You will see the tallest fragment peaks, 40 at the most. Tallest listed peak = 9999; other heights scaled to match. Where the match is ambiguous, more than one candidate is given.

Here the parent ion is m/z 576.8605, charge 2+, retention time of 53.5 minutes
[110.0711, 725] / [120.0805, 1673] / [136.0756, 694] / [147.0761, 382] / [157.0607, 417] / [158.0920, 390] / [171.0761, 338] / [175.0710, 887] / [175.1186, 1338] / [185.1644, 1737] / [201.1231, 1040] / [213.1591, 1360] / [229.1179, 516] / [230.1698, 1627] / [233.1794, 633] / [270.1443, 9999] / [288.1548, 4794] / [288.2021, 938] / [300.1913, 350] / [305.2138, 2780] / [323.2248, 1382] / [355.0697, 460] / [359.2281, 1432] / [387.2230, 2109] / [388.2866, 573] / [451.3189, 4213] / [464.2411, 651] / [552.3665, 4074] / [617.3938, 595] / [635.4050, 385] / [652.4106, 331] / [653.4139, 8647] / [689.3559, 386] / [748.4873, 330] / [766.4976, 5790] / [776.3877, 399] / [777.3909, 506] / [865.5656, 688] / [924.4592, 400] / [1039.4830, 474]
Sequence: SSLVITTK(+304.21)
Est. probability: 0.99
Molecular formula: C45[13C]7H94N10[15N]2O16 | Monoisotopic mass: 1151.7086 Da | Error: -1.9 ppm | Intensity explained: 77% | Backbone bonds with an ion: 6 of 7 | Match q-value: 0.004 | Measured neutral mass: 1151.706 Da
Assigned peaks: y1+ at 451.3189; y2+ at 552.3665; y3+ at 653.4139; y4+ at 766.4976; y5+ at 865.5656; b2+ at 175.0710; b3+ at 288.1548; b4+ at 387.2230; y3-H2O+ at 635.4050; y4-H2O+ at 748.4873; b2-H2O+ at 157.0607; b3-H2O+ at 270.1443; a2+ at 147.0761; a4+ at 359.2281; LV-CO internal at 185.1644; SL internal at 201.1231; LV internal at 213.1591; SLV internal at 300.1913; whole tag at 305.2138

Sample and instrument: Sample origin: Homo sapiens. Enzymatic digestion was performed using trypsin. Spectra were acquired by HCD fragmentation; the instrument was Orbitrap Exploris 480.